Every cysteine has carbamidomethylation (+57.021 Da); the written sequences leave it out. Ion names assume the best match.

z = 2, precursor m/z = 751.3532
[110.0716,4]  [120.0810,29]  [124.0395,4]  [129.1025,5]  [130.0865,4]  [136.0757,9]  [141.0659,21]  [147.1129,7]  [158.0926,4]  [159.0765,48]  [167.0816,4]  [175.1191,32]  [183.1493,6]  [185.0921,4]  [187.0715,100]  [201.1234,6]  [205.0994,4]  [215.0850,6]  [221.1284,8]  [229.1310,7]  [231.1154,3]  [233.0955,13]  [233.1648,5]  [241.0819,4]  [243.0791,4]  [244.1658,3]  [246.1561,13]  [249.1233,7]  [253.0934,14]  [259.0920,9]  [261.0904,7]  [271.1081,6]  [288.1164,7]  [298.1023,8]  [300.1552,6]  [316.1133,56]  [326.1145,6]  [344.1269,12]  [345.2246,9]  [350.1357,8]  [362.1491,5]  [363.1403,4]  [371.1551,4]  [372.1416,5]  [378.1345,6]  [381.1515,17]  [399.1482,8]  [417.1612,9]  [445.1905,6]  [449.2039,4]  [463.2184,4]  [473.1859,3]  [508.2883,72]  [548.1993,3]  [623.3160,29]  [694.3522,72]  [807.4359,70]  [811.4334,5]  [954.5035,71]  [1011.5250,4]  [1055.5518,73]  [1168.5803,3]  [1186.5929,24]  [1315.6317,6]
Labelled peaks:
175.1191: y1
246.1561: y2
345.2246: y3
508.2883: y4
623.3160: y5
694.3522: y6
807.4359: y7
954.5035: y8
1055.5518: y9
1186.5929: y10
1315.6317: y11
187.0715: b2
316.1133: b3
548.1993: b5
158.0926: y1-NH3
229.1310: y2-NH3
1168.5803: y10-H2O
298.1023: b3-H2O
159.0765: a2
288.1164: a3
205.0994: int(MT-CO)
215.0850: int(MT-H2O)
221.1284: int(TF-CO)
233.0955: int(MT)
241.0819: int(EE-H2O)
243.0791: int(EM-H2O)
249.1233: int(TF)
259.0920: int(EE)
261.0904: int(EM)
300.1552: int(LAD)
350.1357: int(ADY)
449.2039: int(ADYV)
463.2184: int(LADY)
120.0810: immonium F
136.0757: immonium Y
Proposed peptide: GEEMTFLADYVAR, 99%
Modified residues: none
Calculated mass: 1500.6919 Da
Error: -0.0 ppm
Cleavages seen: 11 of 12
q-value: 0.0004

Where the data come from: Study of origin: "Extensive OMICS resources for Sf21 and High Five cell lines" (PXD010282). Species in the dataset: Spodoptera frugiperda and Trichoplusia ni. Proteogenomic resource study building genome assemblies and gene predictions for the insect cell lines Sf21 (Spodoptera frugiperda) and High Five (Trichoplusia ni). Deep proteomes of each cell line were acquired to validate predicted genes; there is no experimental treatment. Proteolysis was carried out with trypsin. Fragment m/z values are singly charged equivalents where a charge could be assigned, and as recorded otherwise.